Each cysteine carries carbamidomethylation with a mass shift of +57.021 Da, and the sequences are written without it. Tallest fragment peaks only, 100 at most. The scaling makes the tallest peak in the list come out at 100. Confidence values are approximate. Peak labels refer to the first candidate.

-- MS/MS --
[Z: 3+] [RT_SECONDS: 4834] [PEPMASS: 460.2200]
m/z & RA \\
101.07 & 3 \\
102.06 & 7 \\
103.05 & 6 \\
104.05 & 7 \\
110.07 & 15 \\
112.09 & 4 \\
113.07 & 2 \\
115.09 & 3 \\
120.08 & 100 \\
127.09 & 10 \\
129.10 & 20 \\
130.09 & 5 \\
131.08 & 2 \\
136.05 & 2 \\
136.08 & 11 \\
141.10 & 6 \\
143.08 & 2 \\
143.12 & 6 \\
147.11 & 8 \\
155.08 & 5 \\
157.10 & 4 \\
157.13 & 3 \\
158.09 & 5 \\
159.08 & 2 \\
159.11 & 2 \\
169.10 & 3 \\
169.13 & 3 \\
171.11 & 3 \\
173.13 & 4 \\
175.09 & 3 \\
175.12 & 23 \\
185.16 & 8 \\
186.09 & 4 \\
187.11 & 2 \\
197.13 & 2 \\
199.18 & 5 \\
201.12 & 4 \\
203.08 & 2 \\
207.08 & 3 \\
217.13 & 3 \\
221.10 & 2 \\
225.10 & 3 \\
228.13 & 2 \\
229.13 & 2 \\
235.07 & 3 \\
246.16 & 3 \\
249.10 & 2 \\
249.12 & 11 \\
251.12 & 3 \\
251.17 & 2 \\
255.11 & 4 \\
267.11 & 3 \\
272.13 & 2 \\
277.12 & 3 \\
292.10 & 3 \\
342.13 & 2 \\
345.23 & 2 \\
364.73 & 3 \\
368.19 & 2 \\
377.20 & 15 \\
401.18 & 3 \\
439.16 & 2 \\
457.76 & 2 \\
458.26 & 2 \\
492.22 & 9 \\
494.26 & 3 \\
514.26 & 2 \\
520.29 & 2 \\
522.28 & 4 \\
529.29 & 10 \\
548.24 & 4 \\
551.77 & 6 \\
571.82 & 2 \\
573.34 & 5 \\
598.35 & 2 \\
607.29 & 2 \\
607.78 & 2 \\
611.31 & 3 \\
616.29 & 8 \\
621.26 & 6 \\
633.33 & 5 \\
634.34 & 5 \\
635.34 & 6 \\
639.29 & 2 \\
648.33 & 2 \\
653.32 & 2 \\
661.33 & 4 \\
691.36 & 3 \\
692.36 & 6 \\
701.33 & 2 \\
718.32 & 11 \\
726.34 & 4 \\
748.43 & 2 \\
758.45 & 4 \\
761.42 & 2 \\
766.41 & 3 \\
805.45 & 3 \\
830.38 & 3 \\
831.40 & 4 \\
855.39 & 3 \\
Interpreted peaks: 175.12 y1 | 246.16 y2 | 377.20 y3 | 492.22 y4 | 621.26 y5 | 718.32 y6 | 831.40 y7 | 494.26 y8 2+ | 551.77 y9 2+ | 616.29 y10 2+ | 277.12 b2 | 548.24 b4 | 661.33 b5 | 158.09 y1-NH3 | 229.13 y2-NH3 | 607.29 y10-H2O 2+ | 607.78 y10-NH3 2+ | 249.12 a2 | 633.33 a5 | 203.08 internal MA | 272.13 internal DR | 342.13 internal PED | 401.18 internal EDR | 514.26 internal EDRL | 102.06 Imm-E | 104.05 Imm-M | 112.09 Imm-R-NH3 | 120.08 Imm-F
Shortlist:
1) FEDRLPEDMAR [99%]
Modifications: none | Formula: C58H91N17O20S | Calculated monoisotopic mass: 1377.6347 Da | Precursor mass error: +2.5 ppm | Intensity explained: 47% | Bond coverage: 10 of 10 | From protein: Serine/threonine-protein kinase MRCK alpha (CDC42BPA, Q5VT25) | Organism: Homo sapiens | Neutral mass: 1377.638 Da

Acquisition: Sampled organism(s): Homo sapiens. Recorded for this sample: material: cell line; strain: OVKATE. The proteins had been digested by trypsin. Peptide fragmentation: HCD.